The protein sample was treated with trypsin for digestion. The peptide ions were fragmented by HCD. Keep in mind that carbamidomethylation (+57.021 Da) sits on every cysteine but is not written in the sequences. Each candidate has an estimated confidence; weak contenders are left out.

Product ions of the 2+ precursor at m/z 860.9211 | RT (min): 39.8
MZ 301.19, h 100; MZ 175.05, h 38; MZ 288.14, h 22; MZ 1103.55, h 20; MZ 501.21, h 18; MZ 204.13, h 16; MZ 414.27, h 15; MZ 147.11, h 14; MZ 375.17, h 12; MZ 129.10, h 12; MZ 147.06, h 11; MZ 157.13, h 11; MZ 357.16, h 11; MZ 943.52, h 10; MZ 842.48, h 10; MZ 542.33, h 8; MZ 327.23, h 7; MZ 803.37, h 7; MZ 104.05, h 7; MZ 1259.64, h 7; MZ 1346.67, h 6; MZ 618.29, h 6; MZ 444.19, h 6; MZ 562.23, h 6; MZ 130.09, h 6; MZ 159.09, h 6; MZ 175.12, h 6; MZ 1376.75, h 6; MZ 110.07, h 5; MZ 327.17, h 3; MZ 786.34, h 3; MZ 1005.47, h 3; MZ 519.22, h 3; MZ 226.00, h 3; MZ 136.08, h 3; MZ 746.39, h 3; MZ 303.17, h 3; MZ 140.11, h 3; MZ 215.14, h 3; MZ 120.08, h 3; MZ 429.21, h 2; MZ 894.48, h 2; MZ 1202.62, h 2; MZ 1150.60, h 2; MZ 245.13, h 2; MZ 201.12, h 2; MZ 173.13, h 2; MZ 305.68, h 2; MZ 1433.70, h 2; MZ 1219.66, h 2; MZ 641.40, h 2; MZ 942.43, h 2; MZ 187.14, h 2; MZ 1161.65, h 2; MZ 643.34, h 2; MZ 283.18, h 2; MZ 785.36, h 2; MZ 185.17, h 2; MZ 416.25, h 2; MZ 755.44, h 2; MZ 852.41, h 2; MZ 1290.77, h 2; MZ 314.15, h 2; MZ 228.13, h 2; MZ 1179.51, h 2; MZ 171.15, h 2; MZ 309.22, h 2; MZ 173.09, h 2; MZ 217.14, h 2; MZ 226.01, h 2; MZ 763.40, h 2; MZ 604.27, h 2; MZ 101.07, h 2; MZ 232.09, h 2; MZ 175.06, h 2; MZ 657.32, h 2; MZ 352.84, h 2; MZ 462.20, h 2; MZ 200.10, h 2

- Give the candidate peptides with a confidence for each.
  (carb)-MLSSGVCTSNVQLPGK (strong)

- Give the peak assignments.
  Imm-Q	101.07
Imm-M	104.05
y1-H2O	129.10
y1-NH3	130.09
a1	147.06
y1	147.11
LS-CO internal	173.13
b1	175.05
LS internal	201.12
y2	204.13
VQ internal	228.13
SSG internal	232.09
y3-H2O	283.18
b2	288.14
y3	301.19
b3-H2O	357.16
b3	375.17
y4	414.27
SNVQ internal	429.21
b4-H2O	444.19
b4	462.20
b5-H2O	501.21
b5	519.22
y5	542.33
b6	618.29
y6	641.40
y7	755.44
y8	842.48
precursor-NH3 2+	852.41
y9	943.52
y10	1103.55
b11	1179.51
y11	1202.62
y12	1259.64
y13	1346.67
y14	1433.70